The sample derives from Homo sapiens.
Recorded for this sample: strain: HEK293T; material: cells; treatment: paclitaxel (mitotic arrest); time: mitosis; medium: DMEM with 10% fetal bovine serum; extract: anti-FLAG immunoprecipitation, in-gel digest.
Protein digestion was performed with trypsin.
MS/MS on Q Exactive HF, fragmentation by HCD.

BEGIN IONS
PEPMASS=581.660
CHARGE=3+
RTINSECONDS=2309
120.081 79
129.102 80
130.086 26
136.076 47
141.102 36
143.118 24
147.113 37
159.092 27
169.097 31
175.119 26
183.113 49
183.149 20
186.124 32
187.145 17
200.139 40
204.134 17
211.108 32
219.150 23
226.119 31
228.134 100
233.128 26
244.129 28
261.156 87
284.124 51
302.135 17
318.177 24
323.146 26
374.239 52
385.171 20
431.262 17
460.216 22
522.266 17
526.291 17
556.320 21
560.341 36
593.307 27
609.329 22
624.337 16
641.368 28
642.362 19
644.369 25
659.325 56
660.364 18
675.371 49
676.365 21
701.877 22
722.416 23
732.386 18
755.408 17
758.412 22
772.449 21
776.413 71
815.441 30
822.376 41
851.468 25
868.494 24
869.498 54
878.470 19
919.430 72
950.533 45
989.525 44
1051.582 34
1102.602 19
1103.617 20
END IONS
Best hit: INLDK(cam)LNVTDSVINK
How sure: fair, 80%
Competing matches: INLD(cam)KLNVTDSVINK (speculative, 5%)
The doubt is over which residue is modified.
Protein's organism: Homo sapiens
Neutral mass: 1741.958 Da
Labelled peaks (first sequence):
| m/z | ion |
|---|---|
| 129.102 | y1-H2O |
| 130.086 | y1-NH3 |
| 147.113 | y1 |
| 200.139 | a2 |
| 211.108 | b2-NH3 |
| 228.134 | b2 |
| 244.129 | y2-NH3 |
| 261.156 | y2 |
| 284.124 | int(DSV-H2O) |
| 302.135 | int(DSV) |
| 374.239 | y3 |
| 526.291 | b9-NH3(2+) |
| 560.341 | y5 |
| 624.337 | b5-NH3 |
| 641.368 | b5 |
| 644.369 | y11(2+) |
| 675.371 | y6 |
| 676.365 | b12-H2O(2+) |
| 701.877 | y12(2+) |
| 758.412 | y13(2+) |
| 776.413 | y7 |
| 815.441 | y14(2+) |
| 851.468 | b7-NH3 |
| 868.494 | b7 |
| 950.533 | b8-NH3 |
| 989.525 | y9 |
| 1051.582 | b9-NH3 |
| 1102.602 | y10 |